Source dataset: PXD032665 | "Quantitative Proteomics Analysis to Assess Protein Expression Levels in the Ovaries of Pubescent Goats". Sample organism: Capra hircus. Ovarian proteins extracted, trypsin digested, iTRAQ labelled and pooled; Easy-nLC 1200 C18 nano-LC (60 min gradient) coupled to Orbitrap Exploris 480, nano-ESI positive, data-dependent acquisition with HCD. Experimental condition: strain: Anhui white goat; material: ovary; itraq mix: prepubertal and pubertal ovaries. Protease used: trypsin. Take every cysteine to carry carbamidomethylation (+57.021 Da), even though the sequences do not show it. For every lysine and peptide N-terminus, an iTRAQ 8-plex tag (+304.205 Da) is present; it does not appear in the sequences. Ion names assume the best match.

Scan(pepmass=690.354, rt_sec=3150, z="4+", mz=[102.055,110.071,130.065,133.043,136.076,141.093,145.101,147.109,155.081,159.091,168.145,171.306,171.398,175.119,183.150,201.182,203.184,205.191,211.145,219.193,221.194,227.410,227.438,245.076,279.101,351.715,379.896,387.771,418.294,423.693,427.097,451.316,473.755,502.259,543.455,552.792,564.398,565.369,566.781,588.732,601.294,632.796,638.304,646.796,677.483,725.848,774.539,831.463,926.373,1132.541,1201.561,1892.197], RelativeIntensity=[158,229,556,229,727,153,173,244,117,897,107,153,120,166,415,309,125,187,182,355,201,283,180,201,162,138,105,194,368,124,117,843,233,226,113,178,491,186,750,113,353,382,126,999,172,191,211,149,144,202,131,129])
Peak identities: y1 451.316; y2 564.398; y3 677.483; y4 774.539; y4²⁺ 387.771; b1 418.294; b2 565.369; b3²⁺ 351.715; b4 831.463; b5²⁺ 473.755; b6²⁺ 502.259; b7 1132.541; b7²⁺ 566.781; b8²⁺ 646.796; internal PL-CO 183.150; internal PL 211.145; internal ED 245.076; E immonium 102.055; H immonium 110.071; C(cam) immonium 133.043; Y immonium 136.076; W immonium 159.091
Peptide call: LFHEDGECWVYDEPLLK [0.99]
Formula: C113[13C]14H188N28[15N]2O36S
Intensity explained: 59%
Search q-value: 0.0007
Residues the ladder does not order: W9-E13